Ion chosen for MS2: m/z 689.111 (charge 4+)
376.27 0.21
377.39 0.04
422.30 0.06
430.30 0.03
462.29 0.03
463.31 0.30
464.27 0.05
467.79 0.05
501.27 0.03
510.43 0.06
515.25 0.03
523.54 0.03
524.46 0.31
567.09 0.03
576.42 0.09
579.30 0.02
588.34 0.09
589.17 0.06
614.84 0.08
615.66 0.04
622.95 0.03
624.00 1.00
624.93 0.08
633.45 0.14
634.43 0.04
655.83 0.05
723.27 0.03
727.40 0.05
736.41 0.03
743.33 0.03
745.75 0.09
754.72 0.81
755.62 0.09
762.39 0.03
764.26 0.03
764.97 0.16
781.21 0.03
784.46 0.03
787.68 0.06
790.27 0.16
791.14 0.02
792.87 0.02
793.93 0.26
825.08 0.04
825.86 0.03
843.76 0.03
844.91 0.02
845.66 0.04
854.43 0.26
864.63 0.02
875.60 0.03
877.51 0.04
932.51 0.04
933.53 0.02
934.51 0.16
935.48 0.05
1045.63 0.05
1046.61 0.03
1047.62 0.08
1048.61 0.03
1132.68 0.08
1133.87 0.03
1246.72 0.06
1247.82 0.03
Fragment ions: 376.27 is y1 +K[+229.1629] | 463.31 is y2 +S | 576.42 is y3 +L | 633.45 is y4 +G | 754.72 is y12 2+ | 790.27 is y13 2+ +A | 854.43 is y14 2+ +Q | 762.39 is b6 | 877.51 is b7 +D | 934.51 is b8 +G | 1047.62 is b9 +I | 524.46 is b9 2+ | 588.34 is b10 2+ +Q | 1246.72 is b11 +A | 624.00 is b11 2+ | 745.75 is y12-H2O 2+ or y12-NH3 2+ | 377.39 is y1 iso1 | 464.27 is y2 iso1 | 634.43 is y4 iso1 | 935.48 is b8 iso1 | 1048.61 is b9 iso1 | 1247.82 is b11 iso1
Peptide call: [+229.1629]-ADASGMDGIQAPTGFFDPLGLSK[+229.1629] 0.99
Modifications: a TMT 6/10/11-plex tag on the N-terminus and a TMT 6/10/11-plex tag on K23
Elemental formula: C117[13C]8H195N27[15N]2O38S
Share of listed intensity explained: 67%
Cleavages seen: 10 of 22
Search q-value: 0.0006
Neutral mass: 2752.415 Da
Order not fixed by the main ion series: A1-M6, P12-L19

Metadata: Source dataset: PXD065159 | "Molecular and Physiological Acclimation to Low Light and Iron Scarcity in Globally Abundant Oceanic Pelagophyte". The biological material was derived from Pelagomonas calceolata. Experimental condition: strain: CCMP1756; material: cells; medium: Aquil synthetic seawater; mixed conditions: iron replete, deplete and resupply at high and low light, day and night, plus pooled reference; fraction: 4. Proteins were cut into peptides with trypsin. Data were collected with CID fragmentation on LTQ Orbitrap Velos. Fragment m/z values are accurate only to about 0.5.